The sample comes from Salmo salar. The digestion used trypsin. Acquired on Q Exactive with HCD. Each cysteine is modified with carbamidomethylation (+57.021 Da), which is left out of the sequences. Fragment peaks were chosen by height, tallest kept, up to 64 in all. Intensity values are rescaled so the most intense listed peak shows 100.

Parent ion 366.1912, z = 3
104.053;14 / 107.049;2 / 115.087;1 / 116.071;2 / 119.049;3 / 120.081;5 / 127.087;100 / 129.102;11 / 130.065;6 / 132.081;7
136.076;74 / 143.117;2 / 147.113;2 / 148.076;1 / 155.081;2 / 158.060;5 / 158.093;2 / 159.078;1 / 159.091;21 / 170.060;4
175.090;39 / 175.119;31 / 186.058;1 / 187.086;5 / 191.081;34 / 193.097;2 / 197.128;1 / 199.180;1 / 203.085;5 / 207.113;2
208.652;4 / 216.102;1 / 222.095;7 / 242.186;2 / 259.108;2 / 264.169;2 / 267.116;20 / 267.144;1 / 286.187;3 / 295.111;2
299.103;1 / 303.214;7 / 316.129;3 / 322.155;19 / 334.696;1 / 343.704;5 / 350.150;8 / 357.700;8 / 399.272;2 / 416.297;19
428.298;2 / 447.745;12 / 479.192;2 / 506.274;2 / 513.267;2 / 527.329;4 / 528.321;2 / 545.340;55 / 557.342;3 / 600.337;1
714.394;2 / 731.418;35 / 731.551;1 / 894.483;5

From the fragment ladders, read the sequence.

For precursor m/z 366.1912 and charge 3+: neutral mass 1095.552 Da.

With water plus a proton (19.018) as the starting point, the y ladder from the C-terminus reads:
y1 175.119: +156.101 = R
y2 303.214: +128.095 = K
y3 416.297: +113.083 = L/I
y4 545.340: +129.043 = E
y5 731.418: +186.078 = W
y6 894.483: +163.065 = Y
Step from the last y ion to MH+: 202.08 = a gap that may be A + M, or D + S, or T + T (this step gives no order)

Sequence with mass gaps: <202.08>YWELKR. Each L may be isoleucine.

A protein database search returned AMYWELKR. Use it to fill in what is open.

Gap 202.08 -> AM (202.078)
The whole peptide comes to 1095.554 Da, against 1095.552 measured.

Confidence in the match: near certain, 99%
Marked peaks:
  104.053 immonium M
  136.076 immonium Y
  158.093 y1-NH3
  159.091 immonium W
  175.090 a2
  175.119 y1
  203.085 b2
  208.652 y3++
  242.186 internal LK
  264.169 y4-H2O++
  267.116 internal MY-CO
  286.187 y2-NH3
  295.111 internal MY
  303.214 y2
  316.129 internal WE
  322.155 internal YW-CO
  350.150 internal YW
  357.700 y5-NH3++
  399.272 y3-NH3
  416.297 y3
  447.745 y6++
  479.192 internal YWE
  513.267 y7++
  527.329 y4-H2O
  545.340 y4
  714.394 y5-NH3
  731.418 y5
  894.483 y6